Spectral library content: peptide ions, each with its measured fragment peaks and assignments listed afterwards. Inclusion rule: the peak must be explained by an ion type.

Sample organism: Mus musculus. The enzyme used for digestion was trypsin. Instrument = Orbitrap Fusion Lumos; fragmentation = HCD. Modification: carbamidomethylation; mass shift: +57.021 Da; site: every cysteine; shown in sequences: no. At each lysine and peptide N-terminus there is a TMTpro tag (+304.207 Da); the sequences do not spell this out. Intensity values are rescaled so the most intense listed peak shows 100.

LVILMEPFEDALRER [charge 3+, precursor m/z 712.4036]
175.119 44 y1
286.152 12 y2-H2O
305.214 19 intact tag
322.696 72 y5++
380.210 20 y6++
390.305 15 a1
418.299 56 b1
517.367 67 b2
558.276 14 y9-NH3++
566.792 100 y9++
630.452 98 b3
631.315 12 y10++
644.386 26 y5
743.535 73 b4
753.375 16 y12++
809.923 13 y13++
859.451 14 y14++
981.040 13 b14++
1003.620 40 b6
1115.541 42 y9-NH3
1132.576 46 y9
1375.631 13 y11-NH3
1392.666 17 y11
Conf.: confident

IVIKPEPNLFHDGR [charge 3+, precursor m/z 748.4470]
110.071 12 imm(H)
120.081 8 imm(F)
175.119 14 y1
232.141 100 y2
253.094 6 internal-HD
305.215 51 intact tag
347.168 8 y3
390.304 27 a1
418.299 62 b1
484.228 9 y4
517.368 45 b2
531.881 23 b4++
630.452 24 b3
631.296 11 y5
644.930 13 b6++
724.341 7 internal-PNLFHD
750.477 8 b8++
750.978 9 b8++ iso1
807.439 6 y11++
807.945 11 y11++ iso1
863.986 6 y12++
864.486 8 y12++ iso1
913.521 8 y13++
938.451 7 y8-NH3
955.476 68 y8
1006.604 7 b12++
1164.552 7 y10-NH3
1181.572 74 y10
Conf.: confident

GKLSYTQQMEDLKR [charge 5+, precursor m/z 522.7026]
136.076 21 imm(Y)
175.119 62 y1
305.215 92 intact tag
360.756 100 y3++
362.236 73 b1
418.269 21 y4++
482.792 26 y5++
519.300 23 precursor-NH3^5
548.312 48 y6++
579.364 19 b5++
603.831 32 y7-NH3++
612.340 76 y7++
667.857 39 y8-NH3++
676.369 46 y8++
726.895 34 y9++
Conf.: confident

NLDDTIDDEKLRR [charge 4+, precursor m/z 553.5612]
112.087 12 imm(R-NH3)
175.119 92 y1
292.874 12 y4+++
305.215 17 intact tag
335.888 82 y5+++
374.230 96 y6+++
419.258 98 b1
450.268 12 y8+++
483.950 100 y9+++
494.816 14 y5-NH3++
503.329 39 y5++
522.292 47 y10+++
532.343 49 b2
549.059 13 precursor-H2O++++
549.309 19 precursor-NH3++++
560.842 43 y6++
609.843 56 y7-NH3++
618.356 47 y7++
647.368 81 b3
666.386 22 y8-NH3++
674.897 22 y8++
716.910 13 y9-NH3++
725.422 33 y9++
762.396 96 b4
774.424 17 y10-NH3++
782.935 29 y10++
831.939 14 y11-NH3++
840.448 22 y11++
845.435 15 b5-H2O
863.445 36 b5
896.990 18 y12++
1091.552 25 b7
1206.581 12 b8
Conf.: confident

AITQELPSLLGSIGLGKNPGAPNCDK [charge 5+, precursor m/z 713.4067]
102.055 8 imm(E)
167.082 19 internal-PS-H2O
185.092 11 internal-PS
212.103 20 internal-NP
226.119 7 internal-PGA
230.114 7 internal-TQ
258.109 9 internal-QE
280.166 20 internal-LPS-H2O
298.177 17 internal-LPS
305.215 18 intact tag
348.258 6 a1
376.252 24 b1
451.321 50 y1
460.728 10 y5-NH3++
469.241 57 y5++
489.336 50 b2
504.760 6 y6++
547.355 6 internal-KN
555.314 5 internal-PSLLGS
566.350 26 y2
572.375 15 b3-H2O
581.797 17 y8++
590.385 28 b3
604.375 14 internal-GKN
660.439 9 internal-GLGK
717.457 6 internal-LGKN
718.444 31 b4
726.379 26 y3
819.493 8 a5
840.423 13 y4
847.486 100 b5
883.480 8 y11++
932.578 5 a6
937.476 55 y5
960.571 60 b6
968.533 6 y13++
1162.585 15 y8
Conf.: confident